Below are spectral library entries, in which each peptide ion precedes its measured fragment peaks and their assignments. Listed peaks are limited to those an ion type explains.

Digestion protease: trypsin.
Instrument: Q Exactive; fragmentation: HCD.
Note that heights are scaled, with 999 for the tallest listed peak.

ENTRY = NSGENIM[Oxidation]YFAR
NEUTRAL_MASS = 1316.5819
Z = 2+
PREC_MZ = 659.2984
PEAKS
102.055, 131 (imm(E));
120.081, 176 (imm(F));
136.076, 91 (imm(Y));
174.087, 661 (a2);
175.119, 416 (y1);
184.072, 121 (b2-H2O);
187.071, 119 (internal GE);
202.082, 753 (b2);
246.156, 415 (y2);
259.103, 189 (b3);
301.116, 129 (internal GEN);
370.135, 118 (b4-H2O);
371.116, 130 (b4-NH3);
388.147, 202 (b4);
393.224, 435 (y3);
485.163, 190 (b5-NH3);
556.287, 590 (y4);
598.251, 95 (b6-NH3);
639.325, 446 (y5-CH4SO);
703.322, 999 (y5);
752.409, 180 (y6-CH4SO);
816.406, 379 (y6);
866.452, 261 (y7-CH4SO);
930.448, 628 (y7);
995.492, 109 (y8-CH4SO);
1052.516, 334 (y9-CH4SO);
1059.488, 163 (y8);
1116.512, 429 (y9)
END
How sure: firm, 99%

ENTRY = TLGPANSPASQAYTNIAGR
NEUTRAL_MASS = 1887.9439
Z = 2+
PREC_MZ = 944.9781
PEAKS
175.119, 140 (y1);
187.144, 103 (a2);
232.140, 128 (y2);
303.177, 211 (y3);
340.161, 114 (internal GPAN);
530.304, 78 (y5);
537.268, 107 (b6-NH3);
624.298, 104 (b7-NH3);
631.352, 153 (y6);
641.324, 113 (b7);
794.421, 138 (y7);
837.913, 609 (y17++);
865.458, 182 (y8);
935.970, 122 (prec-H2O++);
936.470, 167 (prec-NH3++);
993.507, 97 (y9);
1080.543, 142 (y10);
1248.633, 999 (y12);
1335.663, 400 (y13);
1449.706, 173 (y14)
END
How sure: firm, 99%